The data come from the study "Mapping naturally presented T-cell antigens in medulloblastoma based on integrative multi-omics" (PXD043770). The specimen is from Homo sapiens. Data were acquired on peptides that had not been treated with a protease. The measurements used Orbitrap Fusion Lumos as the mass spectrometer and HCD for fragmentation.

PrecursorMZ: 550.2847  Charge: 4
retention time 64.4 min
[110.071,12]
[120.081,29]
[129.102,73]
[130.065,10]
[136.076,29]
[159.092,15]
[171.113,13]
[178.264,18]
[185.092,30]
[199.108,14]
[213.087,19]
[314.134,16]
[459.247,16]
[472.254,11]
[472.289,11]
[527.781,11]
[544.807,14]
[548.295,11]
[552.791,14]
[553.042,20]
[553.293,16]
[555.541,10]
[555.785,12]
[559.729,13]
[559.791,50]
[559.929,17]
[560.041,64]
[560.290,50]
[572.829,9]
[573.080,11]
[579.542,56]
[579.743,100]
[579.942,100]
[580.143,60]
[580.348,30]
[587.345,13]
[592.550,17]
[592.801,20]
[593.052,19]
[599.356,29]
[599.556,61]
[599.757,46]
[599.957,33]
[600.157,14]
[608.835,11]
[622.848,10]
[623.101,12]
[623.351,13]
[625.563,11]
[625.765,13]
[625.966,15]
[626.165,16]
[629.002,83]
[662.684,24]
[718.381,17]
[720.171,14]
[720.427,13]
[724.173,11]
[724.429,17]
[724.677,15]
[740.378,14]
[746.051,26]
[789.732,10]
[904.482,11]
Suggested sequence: DPTPEQWKQIASVMKHRF (prob. 90%)
Theoretical neutral mass: 2197.1102 Da | Mass error: -0.2 ppm | Bonds covered: 8 of 17 | Protein's organism: Homo sapiens | Precursor neutral mass: 2197.110 Da | Order not shown by the fragments: D1-P2, P4-K8, I10-A11, S12-V13, H16-F18
Marked peaks: y(3) (459.247) | y(4) (587.345) | y(5) (718.381) | y(7) (904.482) | y(9)++ (544.807) | y(10)++ (608.835) | y(15)+++ (629.002) | y(16)+++ (662.684) | b(2) (213.087) | b(3) (314.134) | a(2) (185.092) | imm. H (110.071) | imm. F (120.081) | imm. W (159.092)